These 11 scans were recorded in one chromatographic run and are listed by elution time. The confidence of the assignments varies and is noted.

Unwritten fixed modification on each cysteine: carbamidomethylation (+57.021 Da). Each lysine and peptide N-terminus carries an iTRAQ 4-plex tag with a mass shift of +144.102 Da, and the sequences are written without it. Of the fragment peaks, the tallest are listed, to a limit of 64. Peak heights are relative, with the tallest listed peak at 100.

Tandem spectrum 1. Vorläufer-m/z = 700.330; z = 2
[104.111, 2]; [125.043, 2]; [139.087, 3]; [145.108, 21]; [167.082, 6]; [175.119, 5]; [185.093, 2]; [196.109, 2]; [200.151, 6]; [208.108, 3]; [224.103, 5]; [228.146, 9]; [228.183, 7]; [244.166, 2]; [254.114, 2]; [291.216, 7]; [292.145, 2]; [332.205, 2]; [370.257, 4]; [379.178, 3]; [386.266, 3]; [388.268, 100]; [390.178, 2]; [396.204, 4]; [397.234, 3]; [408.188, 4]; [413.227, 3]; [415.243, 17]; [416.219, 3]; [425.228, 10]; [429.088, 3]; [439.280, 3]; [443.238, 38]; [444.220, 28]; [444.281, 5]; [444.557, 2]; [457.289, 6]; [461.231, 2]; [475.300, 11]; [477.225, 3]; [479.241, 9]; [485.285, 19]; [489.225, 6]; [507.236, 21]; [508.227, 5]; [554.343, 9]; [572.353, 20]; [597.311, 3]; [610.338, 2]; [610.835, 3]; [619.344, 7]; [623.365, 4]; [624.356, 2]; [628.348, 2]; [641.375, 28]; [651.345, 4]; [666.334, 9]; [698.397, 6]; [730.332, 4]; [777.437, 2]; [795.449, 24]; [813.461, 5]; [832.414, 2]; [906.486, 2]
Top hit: M[+15.9949]SQPGS[+79.9663]PSPK 98%
Calculated monoisotopic mass: 1398.6458 Da; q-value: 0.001; Measured neutral mass: 1398.645 Da
Peak identities: y1+ at 291.216; y2+ at 388.268; y3+ at 475.300; y4+ at 572.353; b1+ at 292.145; b2+ at 379.178; b3+ at 507.236; y2-H2O+ at 370.257; y3-H2O+ at 457.289; y4-H2O+ at 554.343; y5-H3PO4+ at 641.375; y6-H3PO4+ at 698.397; y6-NH3++ at 390.178; y7-H3PO4+ at 795.449; b3-CH4SO+ at 443.238; b3-H2O+ at 489.225; b5-CH4SO+ at 597.311; b6-H3PO4+ at 730.332; a3+ at 479.241; precursor-H3PO4++ at 651.345; int PS-H2O at 167.082; int PS at 185.093; whole tag at 145.108

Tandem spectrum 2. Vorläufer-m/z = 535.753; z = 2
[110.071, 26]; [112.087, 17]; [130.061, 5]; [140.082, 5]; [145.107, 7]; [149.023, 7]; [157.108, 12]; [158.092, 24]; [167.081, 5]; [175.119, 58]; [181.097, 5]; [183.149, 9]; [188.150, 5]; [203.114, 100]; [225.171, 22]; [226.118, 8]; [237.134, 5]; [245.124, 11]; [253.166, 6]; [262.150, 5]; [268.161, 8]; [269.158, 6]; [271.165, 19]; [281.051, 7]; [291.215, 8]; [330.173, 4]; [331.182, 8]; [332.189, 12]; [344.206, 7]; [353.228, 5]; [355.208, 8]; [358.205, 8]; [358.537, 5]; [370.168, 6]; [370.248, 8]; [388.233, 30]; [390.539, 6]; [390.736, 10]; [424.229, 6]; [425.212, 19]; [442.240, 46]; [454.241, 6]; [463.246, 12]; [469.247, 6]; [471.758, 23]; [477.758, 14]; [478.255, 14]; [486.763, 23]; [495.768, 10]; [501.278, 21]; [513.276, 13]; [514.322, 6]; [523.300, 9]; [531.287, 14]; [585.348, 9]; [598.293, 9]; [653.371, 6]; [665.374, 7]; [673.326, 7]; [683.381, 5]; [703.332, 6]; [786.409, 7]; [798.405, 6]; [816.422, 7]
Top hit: unidentified
Measured neutral mass: 1069.491 Da

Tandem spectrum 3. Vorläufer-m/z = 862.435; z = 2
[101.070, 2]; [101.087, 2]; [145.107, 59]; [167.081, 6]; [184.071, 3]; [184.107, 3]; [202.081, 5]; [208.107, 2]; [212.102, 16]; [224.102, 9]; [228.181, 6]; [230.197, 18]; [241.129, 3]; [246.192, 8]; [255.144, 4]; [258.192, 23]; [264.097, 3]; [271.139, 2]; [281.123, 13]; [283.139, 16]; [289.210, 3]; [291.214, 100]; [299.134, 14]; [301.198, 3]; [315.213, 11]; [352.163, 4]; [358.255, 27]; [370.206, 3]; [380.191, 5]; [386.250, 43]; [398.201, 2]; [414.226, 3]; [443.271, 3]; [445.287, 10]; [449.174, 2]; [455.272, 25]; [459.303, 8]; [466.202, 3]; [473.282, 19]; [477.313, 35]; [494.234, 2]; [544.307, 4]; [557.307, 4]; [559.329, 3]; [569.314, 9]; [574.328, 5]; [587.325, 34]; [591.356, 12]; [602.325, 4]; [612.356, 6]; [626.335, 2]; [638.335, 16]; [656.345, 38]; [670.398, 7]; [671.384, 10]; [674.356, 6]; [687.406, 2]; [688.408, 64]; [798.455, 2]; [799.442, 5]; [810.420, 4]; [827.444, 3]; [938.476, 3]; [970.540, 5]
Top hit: LGASNS[+79.9663]PGQPNSVK 99%
Calculated monoisotopic mass: 1722.8545 Da; Measured neutral mass: 1722.855 Da
Peak identities: y1+ at 291.214; y3+ at 477.313; y4+ at 591.356; y5+ at 688.408; y8+ at 970.540; b1+ at 258.192; b2+ at 315.213; b3+ at 386.250; b4+ at 473.282; b5+ at 587.325; y3-H2O+ at 459.303; y4-NH3+ at 574.328; y5-H2O+ at 670.398; y5-NH3+ at 671.384; y6-H2O+ at 798.455; y6-NH3+ at 799.442; b4-H2O+ at 455.272; b5-H2O+ at 569.314; b6-H3PO4+ at 656.345; b8-H3PO4+ at 810.420; b9-H3PO4+ at 938.476; a1+ at 230.197; a3+ at 358.255; a4+ at 445.287; a5+ at 559.329; int SN-H2O at 184.071; int PN-CO at 184.107; int SN at 202.081; int PN at 212.102; int PNS-H2O at 281.123; int PGQ at 283.139; int PNS at 299.134; int PGQP at 380.191; int PNSV at 398.201; int PGQPN at 494.234; Q immonium at 101.070; whole tag at 145.107

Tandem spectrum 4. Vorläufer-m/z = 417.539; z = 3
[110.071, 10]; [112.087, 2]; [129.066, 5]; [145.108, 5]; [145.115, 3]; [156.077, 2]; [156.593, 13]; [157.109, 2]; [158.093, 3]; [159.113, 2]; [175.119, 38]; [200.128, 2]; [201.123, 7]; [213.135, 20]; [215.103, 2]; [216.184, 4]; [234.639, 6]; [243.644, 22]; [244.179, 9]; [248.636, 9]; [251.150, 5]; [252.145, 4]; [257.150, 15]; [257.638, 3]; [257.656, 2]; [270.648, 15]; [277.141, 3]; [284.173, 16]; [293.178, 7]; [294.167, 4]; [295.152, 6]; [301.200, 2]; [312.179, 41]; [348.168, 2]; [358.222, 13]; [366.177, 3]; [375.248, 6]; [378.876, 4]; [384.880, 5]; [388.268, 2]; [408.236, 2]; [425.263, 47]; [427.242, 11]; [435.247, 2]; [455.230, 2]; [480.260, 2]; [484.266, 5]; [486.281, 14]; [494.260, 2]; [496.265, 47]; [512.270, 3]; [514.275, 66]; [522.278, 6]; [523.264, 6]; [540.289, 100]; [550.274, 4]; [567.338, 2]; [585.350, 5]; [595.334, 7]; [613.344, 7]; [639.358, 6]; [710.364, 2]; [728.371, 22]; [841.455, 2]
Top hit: VGGS[+79.9663]SVDLHR 60%; else VGGSS[+79.9663]VDLHR 35%
Too few site-determining ions to place the modification firmly.
Measured neutral mass: 1249.595 Da
Peak identities (first sequence): y1+ at 175.119; y2+ at 312.179; y2++ at 156.593; y3+ at 425.263; y3++ at 213.135; y4+ at 540.289; y4++ at 270.648; y5+ at 639.358; b1+ at 244.179; b2+ at 301.200; b3+ at 358.222; y1-H2O+ at 157.109; y1-NH3+ at 158.093; y2-H2O+ at 294.167; y2-NH3+ at 295.152; y3-NH3+ at 408.236; y4-H2O+ at 522.278; y4-NH3+ at 523.264; y9-H3PO4++ at 455.230; b4-H3PO4+ at 427.242; b5-H3PO4+ at 514.275; b6-H3PO4+ at 613.344; b7-H3PO4+ at 728.371; b8-H3PO4+ at 841.455; a1+ at 216.184; precursor-H3PO4+++ at 384.880; int VD at 215.103; int LH at 251.150; int DLH at 366.177; H immonium at 110.071; R-NH3 immonium at 112.087; whole tag at 145.108

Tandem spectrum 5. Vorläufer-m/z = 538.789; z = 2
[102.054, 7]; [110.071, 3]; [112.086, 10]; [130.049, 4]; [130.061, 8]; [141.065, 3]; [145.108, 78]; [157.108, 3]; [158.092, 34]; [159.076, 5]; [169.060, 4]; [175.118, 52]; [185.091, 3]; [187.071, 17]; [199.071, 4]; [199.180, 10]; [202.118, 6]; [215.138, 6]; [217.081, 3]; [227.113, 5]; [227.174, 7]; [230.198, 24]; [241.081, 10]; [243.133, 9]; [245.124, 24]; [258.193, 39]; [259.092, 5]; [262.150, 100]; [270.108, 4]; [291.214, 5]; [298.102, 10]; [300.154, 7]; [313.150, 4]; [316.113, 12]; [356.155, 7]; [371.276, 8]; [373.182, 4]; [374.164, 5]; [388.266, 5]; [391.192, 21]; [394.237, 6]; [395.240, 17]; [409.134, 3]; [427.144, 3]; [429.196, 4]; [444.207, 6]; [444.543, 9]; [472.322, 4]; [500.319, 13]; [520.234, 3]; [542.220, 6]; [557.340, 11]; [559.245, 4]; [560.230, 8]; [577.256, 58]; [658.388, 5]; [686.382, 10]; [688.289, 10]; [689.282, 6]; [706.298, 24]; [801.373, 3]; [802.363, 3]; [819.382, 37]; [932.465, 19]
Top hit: LLEGEESR 98%
Calculated monoisotopic mass: 1075.5631 Da; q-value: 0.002; Measured neutral mass: 1075.563 Da
Peak identities: y1+ at 175.118; y2+ at 262.150; y3+ at 391.192; y4+ at 520.234; y5+ at 577.256; y6+ at 706.298; y7+ at 819.382; b1+ at 258.193; b2+ at 371.276; b3+ at 500.319; b4+ at 557.340; b5+ at 686.382; y1-H2O+ at 157.108; y1-NH3+ at 158.092; y2-NH3+ at 245.124; y3-H2O+ at 373.182; y3-NH3+ at 374.164; y5-H2O+ at 559.245; y5-NH3+ at 560.230; y6-H2O+ at 688.289; y7-H2O+ at 801.373; y7-NH3+ at 802.363; a1+ at 230.198; a3+ at 472.322; a5+ at 658.388; int EG-CO at 159.076; int EG-H2O at 169.060; int EG at 187.071; int ES-H2O at 199.071; int LE-CO at 215.138; int ES at 217.081; int EE-H2O at 241.081; int LE at 243.133; int EE at 259.092; int EGE-H2O at 298.102; int LEG at 300.154; int EGE at 316.113; int LEGE at 429.196; E immonium at 102.054; R-NH3 immonium at 112.086; whole tag at 145.108; y6-H2O+ isotope at 689.282

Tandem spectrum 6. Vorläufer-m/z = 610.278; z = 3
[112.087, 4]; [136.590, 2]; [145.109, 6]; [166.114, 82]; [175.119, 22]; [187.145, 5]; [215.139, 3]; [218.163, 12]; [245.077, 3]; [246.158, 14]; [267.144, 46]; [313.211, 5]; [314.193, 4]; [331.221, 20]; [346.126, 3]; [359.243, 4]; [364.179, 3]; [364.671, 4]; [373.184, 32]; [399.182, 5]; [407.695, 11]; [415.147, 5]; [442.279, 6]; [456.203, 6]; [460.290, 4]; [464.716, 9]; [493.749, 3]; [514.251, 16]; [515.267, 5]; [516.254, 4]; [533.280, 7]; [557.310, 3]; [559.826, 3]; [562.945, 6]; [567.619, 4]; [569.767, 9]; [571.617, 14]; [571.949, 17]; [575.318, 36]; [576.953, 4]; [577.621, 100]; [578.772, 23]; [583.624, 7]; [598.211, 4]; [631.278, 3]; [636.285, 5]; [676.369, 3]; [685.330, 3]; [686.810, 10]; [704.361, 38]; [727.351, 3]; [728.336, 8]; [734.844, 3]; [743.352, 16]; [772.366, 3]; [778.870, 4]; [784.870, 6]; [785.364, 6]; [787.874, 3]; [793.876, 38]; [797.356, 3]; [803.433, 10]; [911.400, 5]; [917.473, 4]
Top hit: TLTDEVNS[+79.9663]PDSDRR 99%
Calculated monoisotopic mass: 1827.8122 Da; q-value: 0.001; Measured neutral mass: 1827.812 Da
Peak identities: y1+ at 175.119; y2+ at 331.221; y2++ at 166.114; y4+ at 533.280; y4++ at 267.144; y6++ at 373.184; b1+ at 246.158; b2+ at 359.243; b3+ at 460.290; b4+ at 575.318; b5+ at 704.361; b6+ at 803.433; b7+ at 917.473; y2-H2O+ at 313.211; y2-NH3+ at 314.193; y4-H2O+ at 515.267; y4-NH3+ at 516.254; y5-NH3+ at 631.278; y6-H2O+ at 727.351; y6-NH3+ at 728.336; y6-H2O++ at 364.179; y6-NH3++ at 364.671; y7-H3PO4++ at 407.695; y8-H3PO4++ at 464.716; y9-H3PO4++ at 514.251; y10-H3PO4++ at 578.772; y11-H3PO4++ at 636.285; y12-H3PO4++ at 686.810; y13-H3PO4++ at 743.352; b3-H2O+ at 442.279; b4-H2O+ at 557.310; b13-H3PO4++ at 778.870; a1+ at 218.163; a5+ at 676.369; precursor-H3PO4+++ at 577.621; int LT-CO at 187.145; int LT at 215.139; int DE at 245.077; int TDE at 346.126; int PDSD at 415.147; R-NH3 immonium at 112.087; whole tag at 145.109

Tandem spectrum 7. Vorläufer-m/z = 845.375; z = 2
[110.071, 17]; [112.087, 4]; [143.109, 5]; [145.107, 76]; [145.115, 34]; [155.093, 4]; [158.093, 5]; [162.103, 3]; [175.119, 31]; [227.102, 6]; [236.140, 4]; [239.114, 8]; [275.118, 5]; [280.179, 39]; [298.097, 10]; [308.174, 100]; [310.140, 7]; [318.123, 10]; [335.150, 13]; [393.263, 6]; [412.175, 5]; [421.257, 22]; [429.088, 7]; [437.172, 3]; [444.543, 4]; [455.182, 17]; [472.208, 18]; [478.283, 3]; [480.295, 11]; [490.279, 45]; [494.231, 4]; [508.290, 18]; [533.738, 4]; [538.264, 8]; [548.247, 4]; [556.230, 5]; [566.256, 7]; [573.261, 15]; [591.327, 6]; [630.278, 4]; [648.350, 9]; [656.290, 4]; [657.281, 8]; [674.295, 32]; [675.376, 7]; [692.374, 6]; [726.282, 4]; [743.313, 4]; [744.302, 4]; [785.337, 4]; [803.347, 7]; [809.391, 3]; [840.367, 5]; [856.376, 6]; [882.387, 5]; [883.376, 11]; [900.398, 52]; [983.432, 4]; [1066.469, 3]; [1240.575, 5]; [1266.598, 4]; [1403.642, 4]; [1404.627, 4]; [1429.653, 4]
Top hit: YLSTT[+79.9663]PETTHCR 90%; else YLST[+79.9663]TPETTHCR 5%
Too few site-determining ions to place the modification firmly.
Calculated monoisotopic mass: 1688.7351 Da; Measured neutral mass: 1688.735 Da
Peak identities (first sequence): y1+ at 175.119; y2+ at 335.150; y3+ at 472.208; y4+ at 573.261; y6+ at 803.347; y7+ at 900.398; b1+ at 308.174; b2+ at 421.257; b3+ at 508.290; y1-NH3+ at 158.093; y2-NH3+ at 318.123; y3-NH3+ at 455.182; y4-NH3+ at 556.230; y5-H2O+ at 656.290; y5-NH3+ at 657.281; y6-H2O+ at 785.337; y7-H2O+ at 882.387; y7-NH3+ at 883.376; y8-H3PO4+ at 983.432; b3-H2O+ at 490.279; b4-H2O+ at 591.327; b5-H3PO4+ at 692.374; a1+ at 280.179; a2+ at 393.263; a3+ at 480.295; int PE at 227.102; int TH at 239.114; int HC at 298.097; int PETTH at 566.256; int PETTHC at 726.282; H immonium at 110.071; R-NH3 immonium at 112.087; whole tag at 145.107

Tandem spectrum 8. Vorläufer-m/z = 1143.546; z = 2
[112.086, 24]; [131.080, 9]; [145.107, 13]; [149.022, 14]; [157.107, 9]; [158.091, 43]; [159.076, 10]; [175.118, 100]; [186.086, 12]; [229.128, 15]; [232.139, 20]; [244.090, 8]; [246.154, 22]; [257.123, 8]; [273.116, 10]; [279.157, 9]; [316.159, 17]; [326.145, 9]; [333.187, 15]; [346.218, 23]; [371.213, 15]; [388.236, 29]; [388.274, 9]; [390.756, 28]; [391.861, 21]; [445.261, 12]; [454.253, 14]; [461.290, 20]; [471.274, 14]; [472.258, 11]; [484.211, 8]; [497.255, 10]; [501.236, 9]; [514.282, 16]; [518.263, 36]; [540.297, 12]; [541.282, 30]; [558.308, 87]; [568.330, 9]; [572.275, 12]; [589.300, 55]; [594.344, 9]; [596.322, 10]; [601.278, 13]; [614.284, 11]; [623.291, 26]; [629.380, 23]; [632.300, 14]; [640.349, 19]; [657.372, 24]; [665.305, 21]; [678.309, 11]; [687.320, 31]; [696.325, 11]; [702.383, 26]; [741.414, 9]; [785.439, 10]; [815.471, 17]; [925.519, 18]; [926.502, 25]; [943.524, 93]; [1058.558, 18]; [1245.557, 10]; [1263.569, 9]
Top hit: SRTS[+79.9663]VQTEDDQLIAGQSAR 50%; else SRT[+79.9663]SVQTEDDQLIAGQSAR 45%
Too few site-determining ions to place the modification firmly.
Measured neutral mass: 2285.077 Da
Peak identities (first sequence): y1+ at 175.118; y2+ at 246.154; y3+ at 333.187; y5+ at 518.263; y6+ at 589.300; y7+ at 702.383; y8+ at 815.471; y9+ at 943.524; y10+ at 1058.558; b1+ at 232.139; b2+ at 388.236; y1-H2O+ at 157.107; y1-NH3+ at 158.091; y2-NH3+ at 229.128; y3-NH3+ at 316.159; y5-NH3+ at 501.236; y6-NH3+ at 572.275; y9-H2O+ at 925.519; y9-NH3+ at 926.502; b2-NH3+ at 371.213; b3-H2O+ at 471.274; b4-H3PO4+ at 558.308; b5-H3PO4+ at 657.372; b6-H3PO4+ at 785.439; b10-H3PO4++ at 623.291; b11-H3PO4++ at 687.320; a3+ at 461.290; int SA-CO at 131.080; int SA at 159.076; int GQ at 186.086; int DQ at 244.090; int AGQ at 257.123; int GQS at 273.116; R-NH3 immonium at 112.086; whole tag at 145.107

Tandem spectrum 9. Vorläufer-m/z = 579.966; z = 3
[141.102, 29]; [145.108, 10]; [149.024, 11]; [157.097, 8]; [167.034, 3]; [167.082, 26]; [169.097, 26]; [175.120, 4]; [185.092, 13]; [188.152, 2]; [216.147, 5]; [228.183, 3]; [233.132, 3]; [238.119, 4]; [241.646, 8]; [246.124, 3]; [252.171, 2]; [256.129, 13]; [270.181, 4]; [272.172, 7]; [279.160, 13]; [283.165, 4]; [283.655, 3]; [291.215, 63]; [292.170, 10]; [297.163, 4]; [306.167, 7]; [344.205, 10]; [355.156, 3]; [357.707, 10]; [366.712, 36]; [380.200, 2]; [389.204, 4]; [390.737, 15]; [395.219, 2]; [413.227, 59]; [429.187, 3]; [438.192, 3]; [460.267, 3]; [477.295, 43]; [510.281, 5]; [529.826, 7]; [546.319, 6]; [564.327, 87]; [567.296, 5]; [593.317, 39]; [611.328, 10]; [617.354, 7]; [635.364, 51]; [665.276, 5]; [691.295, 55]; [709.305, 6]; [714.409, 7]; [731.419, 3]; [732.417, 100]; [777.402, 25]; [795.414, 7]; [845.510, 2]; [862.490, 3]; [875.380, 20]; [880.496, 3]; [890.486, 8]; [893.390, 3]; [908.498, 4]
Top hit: AQS[+79.9663]PTPSLPASWK 99%
Calculated monoisotopic mass: 1736.8742 Da; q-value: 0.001; Measured neutral mass: 1736.876 Da
Peak identities: y1+ at 291.215; y2+ at 477.295; y3+ at 564.327; y4+ at 635.364; y5+ at 732.417; y5++ at 366.712; y6+ at 845.510; b1+ at 216.147; b2+ at 344.205; b5+ at 709.305; b7+ at 893.390; y2-NH3+ at 460.267; y3-H2O+ at 546.319; y4-H2O+ at 617.354; y5-H2O+ at 714.409; y5-H2O++ at 357.707; b3-H3PO4+ at 413.227; b4-H3PO4+ at 510.281; b5-H3PO4+ at 611.328; b5-H2O+ at 691.295; b7-H3PO4+ at 795.414; b7-H2O+ at 875.380; b8-H3PO4+ at 908.498; a1+ at 188.152; int PA-CO at 141.102; int PS-CO at 157.097; int PS-H2O at 167.082; int PA at 169.097; int PS at 185.092; int PAS-H2O at 238.119; int PAS at 256.129; whole tag at 145.108

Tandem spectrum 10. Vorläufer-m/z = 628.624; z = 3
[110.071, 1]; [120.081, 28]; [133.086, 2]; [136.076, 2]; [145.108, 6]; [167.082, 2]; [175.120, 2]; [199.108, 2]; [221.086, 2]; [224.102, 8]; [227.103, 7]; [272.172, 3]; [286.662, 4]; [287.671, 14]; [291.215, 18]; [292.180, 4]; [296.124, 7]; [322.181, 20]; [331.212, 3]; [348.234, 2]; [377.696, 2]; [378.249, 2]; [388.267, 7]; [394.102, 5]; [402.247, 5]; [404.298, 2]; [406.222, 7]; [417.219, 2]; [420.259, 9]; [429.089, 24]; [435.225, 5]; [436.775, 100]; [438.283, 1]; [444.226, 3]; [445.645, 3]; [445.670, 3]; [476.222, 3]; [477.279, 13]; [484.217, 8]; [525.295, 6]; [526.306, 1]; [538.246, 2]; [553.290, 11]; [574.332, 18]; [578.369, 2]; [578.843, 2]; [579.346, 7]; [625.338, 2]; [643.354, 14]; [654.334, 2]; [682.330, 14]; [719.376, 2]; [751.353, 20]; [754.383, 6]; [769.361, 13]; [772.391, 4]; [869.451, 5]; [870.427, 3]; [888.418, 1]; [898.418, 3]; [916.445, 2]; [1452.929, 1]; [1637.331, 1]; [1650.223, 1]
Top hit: no peptide assigned
Measured neutral mass: 1882.850 Da

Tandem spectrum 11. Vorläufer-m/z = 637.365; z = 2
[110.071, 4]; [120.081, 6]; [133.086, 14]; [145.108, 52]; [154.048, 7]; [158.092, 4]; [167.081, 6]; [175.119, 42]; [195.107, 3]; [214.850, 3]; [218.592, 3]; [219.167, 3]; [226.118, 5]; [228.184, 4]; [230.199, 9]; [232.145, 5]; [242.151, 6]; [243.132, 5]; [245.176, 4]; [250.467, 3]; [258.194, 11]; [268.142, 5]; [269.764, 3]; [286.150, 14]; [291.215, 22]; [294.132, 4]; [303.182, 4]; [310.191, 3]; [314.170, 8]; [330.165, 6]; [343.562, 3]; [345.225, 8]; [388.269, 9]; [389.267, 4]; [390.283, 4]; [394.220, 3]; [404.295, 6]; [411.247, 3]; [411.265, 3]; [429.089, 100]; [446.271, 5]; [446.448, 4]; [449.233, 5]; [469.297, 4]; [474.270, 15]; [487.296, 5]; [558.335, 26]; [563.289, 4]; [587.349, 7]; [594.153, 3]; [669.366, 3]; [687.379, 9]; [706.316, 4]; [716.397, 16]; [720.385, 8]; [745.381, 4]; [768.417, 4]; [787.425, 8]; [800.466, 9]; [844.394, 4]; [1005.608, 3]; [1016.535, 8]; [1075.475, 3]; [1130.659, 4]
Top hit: LSELEAALQR 99%
Calculated monoisotopic mass: 1272.7160 Da; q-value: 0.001; Measured neutral mass: 1272.715 Da
Peak identities: y1+ at 175.119; y2+ at 303.182; y4+ at 487.296; y5+ at 558.335; y6+ at 687.379; y7+ at 800.466; y9+ at 1016.535; b1+ at 258.194; b2+ at 345.225; b3+ at 474.270; b4+ at 587.349; b5+ at 716.397; b6+ at 787.425; y1-NH3+ at 158.092; y2-NH3+ at 286.150; y6-H2O+ at 669.366; a1+ at 230.199; a3+ at 446.271; int LEA at 314.170; int SEL at 330.165; whole tag at 145.108

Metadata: The sample is from Homo sapiens. IMAC phosphopeptide enrichment, iTRAQ labelling (metastatic 116/117, parent 114/115), SCX fractionation, reversed-phase LC-MS/MS on LTQ Orbitrap Velos with HCD or CID fragmentation. The protease used was trypsin. The mass spectrometer used for acquisition was LTQ Orbitrap Velos.